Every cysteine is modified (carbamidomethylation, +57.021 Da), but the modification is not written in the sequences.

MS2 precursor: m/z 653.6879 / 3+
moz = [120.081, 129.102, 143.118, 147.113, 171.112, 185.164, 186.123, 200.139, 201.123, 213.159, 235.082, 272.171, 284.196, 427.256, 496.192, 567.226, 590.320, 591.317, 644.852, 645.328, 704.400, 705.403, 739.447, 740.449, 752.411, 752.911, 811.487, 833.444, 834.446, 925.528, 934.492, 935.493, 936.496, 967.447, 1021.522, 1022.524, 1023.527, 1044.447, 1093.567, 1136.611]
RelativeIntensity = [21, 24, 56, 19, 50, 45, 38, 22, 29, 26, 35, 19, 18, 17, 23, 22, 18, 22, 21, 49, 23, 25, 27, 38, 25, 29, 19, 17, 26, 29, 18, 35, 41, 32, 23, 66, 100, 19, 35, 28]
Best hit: IVNEPTAAALAYGIDKANK 0.60
Neutral mass: 1958.042 Da
What each peak is: 129.102 [y1-H2O]; 147.113 [y1]; 185.164 [a2]; 213.159 [b2]; 644.852 [y13-NH3++]; 752.411 [y15++]; 752.911 [y15++ isotope]

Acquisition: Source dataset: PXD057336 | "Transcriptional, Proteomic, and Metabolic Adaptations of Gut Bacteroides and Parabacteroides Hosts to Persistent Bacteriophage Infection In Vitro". The protease here was trypsin. Mass spectrometer Orbitrap Exploris 480, fragmentation HCD.